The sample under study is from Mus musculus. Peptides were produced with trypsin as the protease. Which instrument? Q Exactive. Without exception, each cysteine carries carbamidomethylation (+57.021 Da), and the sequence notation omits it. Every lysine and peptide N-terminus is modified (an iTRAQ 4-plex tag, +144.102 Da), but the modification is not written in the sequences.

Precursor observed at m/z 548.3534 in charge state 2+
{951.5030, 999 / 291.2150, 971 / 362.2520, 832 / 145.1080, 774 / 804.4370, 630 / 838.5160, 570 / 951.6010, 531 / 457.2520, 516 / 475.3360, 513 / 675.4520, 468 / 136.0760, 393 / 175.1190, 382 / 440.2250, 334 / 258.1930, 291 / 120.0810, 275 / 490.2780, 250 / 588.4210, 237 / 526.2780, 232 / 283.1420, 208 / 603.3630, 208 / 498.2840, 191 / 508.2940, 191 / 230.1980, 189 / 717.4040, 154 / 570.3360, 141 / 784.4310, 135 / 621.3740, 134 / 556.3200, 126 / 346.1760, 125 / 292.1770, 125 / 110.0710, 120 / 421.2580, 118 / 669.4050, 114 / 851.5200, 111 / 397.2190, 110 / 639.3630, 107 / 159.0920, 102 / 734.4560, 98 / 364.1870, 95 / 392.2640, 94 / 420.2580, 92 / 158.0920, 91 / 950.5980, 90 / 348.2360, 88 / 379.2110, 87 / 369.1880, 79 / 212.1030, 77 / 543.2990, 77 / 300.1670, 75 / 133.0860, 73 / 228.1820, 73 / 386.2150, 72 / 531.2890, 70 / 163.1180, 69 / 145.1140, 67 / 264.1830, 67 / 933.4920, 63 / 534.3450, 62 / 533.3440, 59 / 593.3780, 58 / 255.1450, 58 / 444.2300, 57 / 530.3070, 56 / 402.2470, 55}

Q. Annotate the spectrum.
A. 291.2150 y1 +K, 362.2520 y2 +A, 475.3360 y3 +L, 588.4210 y4 +L, 675.4520 y5 +S, 838.5160 y6 +Y, 258.1930 b1 +L, 421.2580 b2 +Y, 508.2940 b3 +S, 621.3740 b4 +L, 734.4560 b5 +L, 490.2780 b3-H2O, 603.3630 b4-H2O, 230.1980 a1, 593.3780 a4, 346.1760 internal-YSL-H2O, 364.1870 internal-YSL, 136.0760 Imm-Y, 145.1080 intact tag

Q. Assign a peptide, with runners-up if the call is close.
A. LYSLLAK
Est. probability: 99%

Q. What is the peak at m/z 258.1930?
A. m/z 258.1930 is assigned as b1, that is, the first residue (L), charge 1+.

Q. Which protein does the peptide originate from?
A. ADP-ribosylhydrolase ARH1 (Adprh, P54923), residues 84 to 90.

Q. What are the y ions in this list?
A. y1, y2, y3, y4, y5 and y6.